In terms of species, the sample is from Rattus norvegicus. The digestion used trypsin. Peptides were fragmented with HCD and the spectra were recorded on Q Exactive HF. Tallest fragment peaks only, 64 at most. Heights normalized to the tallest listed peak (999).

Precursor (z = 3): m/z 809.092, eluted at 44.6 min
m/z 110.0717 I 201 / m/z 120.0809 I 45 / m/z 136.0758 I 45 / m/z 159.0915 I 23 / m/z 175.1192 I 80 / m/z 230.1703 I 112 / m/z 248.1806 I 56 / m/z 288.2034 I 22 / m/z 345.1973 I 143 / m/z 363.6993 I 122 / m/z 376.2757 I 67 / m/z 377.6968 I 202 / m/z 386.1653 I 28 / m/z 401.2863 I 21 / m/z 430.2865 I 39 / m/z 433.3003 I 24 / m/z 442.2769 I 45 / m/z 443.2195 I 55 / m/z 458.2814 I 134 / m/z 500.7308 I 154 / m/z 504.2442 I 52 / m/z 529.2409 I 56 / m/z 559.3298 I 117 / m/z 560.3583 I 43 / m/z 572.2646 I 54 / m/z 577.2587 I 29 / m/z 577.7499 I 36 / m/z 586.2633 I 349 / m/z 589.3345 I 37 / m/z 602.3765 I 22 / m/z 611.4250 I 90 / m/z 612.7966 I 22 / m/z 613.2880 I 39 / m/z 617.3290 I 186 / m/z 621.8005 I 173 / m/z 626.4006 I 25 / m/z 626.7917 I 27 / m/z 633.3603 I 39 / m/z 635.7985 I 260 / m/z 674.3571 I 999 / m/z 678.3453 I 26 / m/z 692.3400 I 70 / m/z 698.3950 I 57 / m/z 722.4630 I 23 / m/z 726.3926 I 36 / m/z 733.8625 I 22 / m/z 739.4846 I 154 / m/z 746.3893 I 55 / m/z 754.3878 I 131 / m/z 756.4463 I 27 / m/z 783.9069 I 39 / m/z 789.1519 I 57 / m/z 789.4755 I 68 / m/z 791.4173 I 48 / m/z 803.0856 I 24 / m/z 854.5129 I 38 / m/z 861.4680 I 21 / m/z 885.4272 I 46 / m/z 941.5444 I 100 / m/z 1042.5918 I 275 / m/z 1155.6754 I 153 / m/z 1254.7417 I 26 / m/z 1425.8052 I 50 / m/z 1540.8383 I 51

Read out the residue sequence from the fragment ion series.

The precursor ion (m/z 809.092, charge 3+) has a neutral mass of 2424.254 Da.

y series | from C-terminus | start H2O + H+ (19.018):
y1 175.1192: +156.1014 = R
y2 288.2034: +113.0842 = L/I
y3 401.2863: +113.0829 = L/I
y5 611.4250: +210.1387 = a gap, perhaps L/I + P
y6 739.4846: +128.0596 = Q
y7 854.5129: +115.0283 = D
y8 941.5444: +87.0315 = S
y9 1042.5918: +101.0474 = T
y10 1155.6754: +113.0836 = L/I
y11 1254.7417: +99.0663 = V
y13 1425.8052: +171.0635 = a gap, perhaps G + N
y14 1540.8383: +115.0331 = a gap consistent with D
From the last y ion up to MH+: 884.42 = residues not identified by this step

The b series is read from the N-terminus and starts from a proton (1.007):
b2 504.2442: +503.2369 = a gap, perhaps C(+57.02) + N, after taking off the terminal +229.16
b3 617.3290: +113.0848 = L/I
b4 754.3878: +137.0588 = H
b5 885.4272: +131.0394 = M

Together the steps give <gap 503.2369>LHM<gap 115.0331><gap 171.0635>VLTSDQ<gap 210.1387>LLR, with each open stretch written as its mass. I and L are not distinguished.

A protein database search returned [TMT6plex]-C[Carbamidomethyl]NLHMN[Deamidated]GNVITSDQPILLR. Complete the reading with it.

503.2369: [TMT6plex]-C[Carbamidomethyl]N, 503.237 by calculation
115.0331: N[Deamidated], 115.027 by calculation
171.0635: GN, 171.064 by calculation
210.1387: PI, 210.137 by calculation
Calculated mass 2424.246 Da; observed 2424.254 Da.

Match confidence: 0.99
Matched peaks:
b(8)²⁺: 586.2633
y(9): 1042.5918
b(9)²⁺: 635.7985
b(4)²⁺: 377.6968
imm H: 110.0717
b(3): 617.3290
b(6)²⁺: 500.7308
y(6): 739.4846
y(10): 1155.6754
b(4): 754.3878
whole tag: 230.1703
y(8): 941.5444
y(5): 611.4250
y(1): 175.1192
b(10)²⁺: 692.3400
b(7)²⁺: 529.2409
b(5)²⁺: 443.2195
b(2): 504.2442
y(14): 1540.8383
y(13): 1425.8052
b(5): 885.4272
y(7): 854.5129
a(3): 589.3345
b(8)-NH3²⁺: 577.7499
a(4): 726.3926
b(8)-H2O²⁺: 577.2587
internal N[Deamidated]GNV: 386.1653
b(9)-H2O²⁺: 626.7917
y(11): 1254.7417
precursor-H2O³⁺: 803.0856
y(6)-NH3: 722.4630
b(11)-H2O²⁺: 733.8625
y(2): 288.2034
y(3): 401.2863